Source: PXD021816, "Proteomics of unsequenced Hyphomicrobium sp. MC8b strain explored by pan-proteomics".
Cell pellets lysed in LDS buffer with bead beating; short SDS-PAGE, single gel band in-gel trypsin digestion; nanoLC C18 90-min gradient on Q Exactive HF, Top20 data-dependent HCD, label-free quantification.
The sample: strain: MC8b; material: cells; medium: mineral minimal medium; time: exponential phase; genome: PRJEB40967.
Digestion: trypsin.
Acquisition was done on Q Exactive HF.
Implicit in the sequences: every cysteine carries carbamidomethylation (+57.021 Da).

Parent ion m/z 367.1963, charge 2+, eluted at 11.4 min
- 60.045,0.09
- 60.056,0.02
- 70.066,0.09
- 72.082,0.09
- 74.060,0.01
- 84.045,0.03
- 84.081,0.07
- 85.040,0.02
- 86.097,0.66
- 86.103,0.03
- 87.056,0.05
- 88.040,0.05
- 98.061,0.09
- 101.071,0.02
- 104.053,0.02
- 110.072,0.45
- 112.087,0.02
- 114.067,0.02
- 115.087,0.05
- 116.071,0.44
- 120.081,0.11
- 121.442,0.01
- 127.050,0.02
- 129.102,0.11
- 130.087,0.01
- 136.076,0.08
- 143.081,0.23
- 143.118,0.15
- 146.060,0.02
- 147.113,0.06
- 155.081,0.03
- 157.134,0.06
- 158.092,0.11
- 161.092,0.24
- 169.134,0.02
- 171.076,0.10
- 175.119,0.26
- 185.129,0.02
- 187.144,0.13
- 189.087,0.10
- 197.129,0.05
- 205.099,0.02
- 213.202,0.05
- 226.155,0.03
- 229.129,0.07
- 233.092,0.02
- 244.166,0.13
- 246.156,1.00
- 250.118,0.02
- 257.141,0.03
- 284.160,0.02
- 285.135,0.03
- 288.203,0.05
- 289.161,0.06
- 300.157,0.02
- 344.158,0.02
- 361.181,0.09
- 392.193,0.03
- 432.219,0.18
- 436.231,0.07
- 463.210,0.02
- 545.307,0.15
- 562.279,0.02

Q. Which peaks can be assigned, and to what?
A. 175.119 (y1); 246.156 (y2); 361.181 (y3); 432.219 (y4); 545.307 (y5); 189.087 (b2); 158.092 (y1-NH3); 229.129 (y2-NH3); 344.158 (y3-NH3); 171.076 (b2-H2O); 284.160 (b3-H2O); 60.045 (a1); 161.092 (a2); 157.134 (internal-LA-CO); 185.129 (internal-LA); 300.157 (internal-LAD); 74.060 (Imm-T); 86.097 (Imm-L/I); 88.040 (Imm-D); 112.087 (Imm-R-NH3)

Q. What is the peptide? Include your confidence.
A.
1) STLADAR 99%